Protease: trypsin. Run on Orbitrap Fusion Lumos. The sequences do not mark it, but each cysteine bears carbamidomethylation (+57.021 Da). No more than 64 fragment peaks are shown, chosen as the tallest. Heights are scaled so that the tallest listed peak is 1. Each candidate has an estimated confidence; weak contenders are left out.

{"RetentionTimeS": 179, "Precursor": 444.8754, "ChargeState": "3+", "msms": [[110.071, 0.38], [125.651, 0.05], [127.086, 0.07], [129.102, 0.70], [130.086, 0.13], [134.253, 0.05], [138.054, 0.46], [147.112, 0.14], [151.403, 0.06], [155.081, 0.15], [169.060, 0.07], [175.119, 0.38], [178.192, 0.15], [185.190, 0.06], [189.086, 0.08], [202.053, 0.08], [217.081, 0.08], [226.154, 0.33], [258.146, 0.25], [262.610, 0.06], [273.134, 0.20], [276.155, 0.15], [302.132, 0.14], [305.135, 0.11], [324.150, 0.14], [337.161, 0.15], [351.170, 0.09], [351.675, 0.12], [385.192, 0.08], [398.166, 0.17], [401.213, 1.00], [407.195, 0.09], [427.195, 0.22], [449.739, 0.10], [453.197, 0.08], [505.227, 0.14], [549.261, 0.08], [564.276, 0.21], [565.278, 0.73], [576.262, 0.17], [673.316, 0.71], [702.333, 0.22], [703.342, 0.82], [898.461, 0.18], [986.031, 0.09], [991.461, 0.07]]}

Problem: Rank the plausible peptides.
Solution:
1. AM[Oxidation]DTPKPAGGDEK, almost certain

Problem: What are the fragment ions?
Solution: {"y1-18": 129.10, "y1-17": 130.09, "y1": 147.11, "b2-64": 155.08, "y2-18": 258.15, "y2": 276.16, "y7(2+)": 337.16, "internal PAGGD": 398.17, "y8(2+)": 401.21, "y9(2+)": 449.74, "y5": 505.23, "y11-17(2+)": 549.26, "y6": 576.26, "y7": 673.32, "y9": 898.46}

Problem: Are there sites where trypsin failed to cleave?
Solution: There are none.